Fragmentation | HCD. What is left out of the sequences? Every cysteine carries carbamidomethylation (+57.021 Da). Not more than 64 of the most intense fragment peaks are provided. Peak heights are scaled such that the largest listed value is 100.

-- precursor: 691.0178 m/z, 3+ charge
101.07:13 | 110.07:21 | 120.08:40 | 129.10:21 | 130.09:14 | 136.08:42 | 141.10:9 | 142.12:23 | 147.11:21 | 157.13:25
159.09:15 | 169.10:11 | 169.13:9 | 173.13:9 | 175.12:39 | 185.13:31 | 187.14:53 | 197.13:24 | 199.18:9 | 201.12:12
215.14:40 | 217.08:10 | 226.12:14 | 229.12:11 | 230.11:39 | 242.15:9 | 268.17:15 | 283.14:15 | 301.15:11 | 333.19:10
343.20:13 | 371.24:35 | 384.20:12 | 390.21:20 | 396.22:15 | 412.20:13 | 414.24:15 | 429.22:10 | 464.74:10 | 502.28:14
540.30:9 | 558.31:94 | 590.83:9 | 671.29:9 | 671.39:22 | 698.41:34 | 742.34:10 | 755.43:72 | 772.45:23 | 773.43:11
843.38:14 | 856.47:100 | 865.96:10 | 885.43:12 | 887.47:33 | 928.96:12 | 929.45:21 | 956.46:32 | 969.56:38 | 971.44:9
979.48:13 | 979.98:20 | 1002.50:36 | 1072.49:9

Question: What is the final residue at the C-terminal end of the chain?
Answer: K = lysine.

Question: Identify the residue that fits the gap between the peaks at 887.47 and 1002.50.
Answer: Spacing 115.03 -> aspartate (D), residue mass 115.03.

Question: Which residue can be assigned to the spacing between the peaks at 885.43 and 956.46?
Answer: They sit 71.03 apart, and that matches alanine (A) (residue mass 71.04).

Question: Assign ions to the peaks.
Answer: 147.11 [y1+] | 333.19 [y2+] | 390.21 [y3+] | 558.31 [y5+] | 671.39 [y6+] | 772.45 [y7+] | 887.47 [y8+] | 1002.50 [y9+] | 928.96 [y17++] | 979.48 [y18++] | 215.14 [b2+] | 414.24 [b4+] | 885.43 [b8+] | 956.46 [b9+] | 129.10 [y1-H2O+] | 130.09 [y1-NH3+] | 197.13 [b2-H2O+] | 268.17 [b3-H2O+] | 396.22 [b4-H2O+] | 187.14 [a2+] | 141.10 [int(PA-CO)] | 157.13 [int(AL-CO)] | 169.10 [int(PA)] | 185.13 [int(AL)] | 201.12 [int(LD-CO)] | 217.08 [int(N[Deamidated]T)] | 226.12 [int(PAG)] | 229.12 [int(LD)] | 283.14 [int(TAQ-H2O)] | 301.15 [int(TAQ)] | 412.20 [int(PAGW)] | 101.07 [immonium Q] | 110.07 [immonium H] | 136.08 [immonium Y] | 159.09 [immonium W] | 979.98 [y18++ iso1]

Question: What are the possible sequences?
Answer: ITAQNHGYALDN[Deamidated]TLPAGWK
Assignment confidence: confident, 99%